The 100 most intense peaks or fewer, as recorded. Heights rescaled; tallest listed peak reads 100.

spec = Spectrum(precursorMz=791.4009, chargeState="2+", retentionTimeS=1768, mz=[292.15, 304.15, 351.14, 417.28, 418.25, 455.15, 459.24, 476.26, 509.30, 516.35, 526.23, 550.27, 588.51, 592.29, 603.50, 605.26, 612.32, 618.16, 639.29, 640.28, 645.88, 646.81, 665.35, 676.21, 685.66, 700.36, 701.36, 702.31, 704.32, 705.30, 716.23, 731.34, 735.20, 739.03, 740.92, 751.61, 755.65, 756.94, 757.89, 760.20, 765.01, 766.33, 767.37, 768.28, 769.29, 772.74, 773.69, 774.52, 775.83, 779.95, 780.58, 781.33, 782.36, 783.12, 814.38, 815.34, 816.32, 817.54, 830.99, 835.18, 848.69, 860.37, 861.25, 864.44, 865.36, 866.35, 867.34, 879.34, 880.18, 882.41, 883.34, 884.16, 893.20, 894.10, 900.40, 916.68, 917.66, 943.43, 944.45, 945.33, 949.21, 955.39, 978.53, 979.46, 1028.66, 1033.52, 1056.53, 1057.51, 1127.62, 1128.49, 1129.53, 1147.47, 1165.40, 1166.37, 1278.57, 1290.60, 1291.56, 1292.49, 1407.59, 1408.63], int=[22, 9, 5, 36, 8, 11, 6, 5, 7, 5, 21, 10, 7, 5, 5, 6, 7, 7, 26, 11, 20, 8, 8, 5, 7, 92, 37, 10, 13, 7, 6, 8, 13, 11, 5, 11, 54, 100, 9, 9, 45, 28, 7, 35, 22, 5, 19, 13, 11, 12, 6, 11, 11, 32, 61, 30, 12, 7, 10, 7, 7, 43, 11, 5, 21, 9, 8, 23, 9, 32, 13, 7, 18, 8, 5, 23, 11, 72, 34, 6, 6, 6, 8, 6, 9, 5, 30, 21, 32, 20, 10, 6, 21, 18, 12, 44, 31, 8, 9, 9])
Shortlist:
  YQYALENPSVIER [99%]
Molecular formula: C71H108N18O23 | Error: +2.4 ppm | Share of listed intensity explained: 53% | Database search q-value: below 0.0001 | Order taken from the database: Y1-Q2
Explained peaks:
292.15: b2
304.15: y2
417.28: y3
418.25: y3 iso1
455.15: b3
509.30: b4-NH3
516.35: y4
526.23: b4
639.29: b5
640.28: b5 iso1
645.88: y11(2+)
700.36: y6
701.36: y6 iso1
768.28: b6
769.29: b6 iso1
814.38: y7
815.34: y7 iso1
864.44: b7-H2O
865.36: b7-NH3
866.35: b7-NH3 iso1
882.41: b7
883.34: b7 iso1
943.43: y8
944.45: y8 iso1
979.46: b8
1056.53: y9
1057.51: y9 iso1
1127.62: y10
1128.49: y10 iso1
1147.47: b10-H2O
1165.40: b10
1166.37: b10 iso1
1278.57: b11
1290.60: y11
1291.56: y11 iso1
1407.59: b12
1408.63: b12 iso1

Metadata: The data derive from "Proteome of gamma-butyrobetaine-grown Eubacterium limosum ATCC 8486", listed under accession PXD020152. The sample was obtained from Eubacterium limosum. The protein sample was treated with trypsin for digestion. Instrument: Orbitrap Fusion. Fragments were measured at unit resolution, so match them within 0.5 m/z.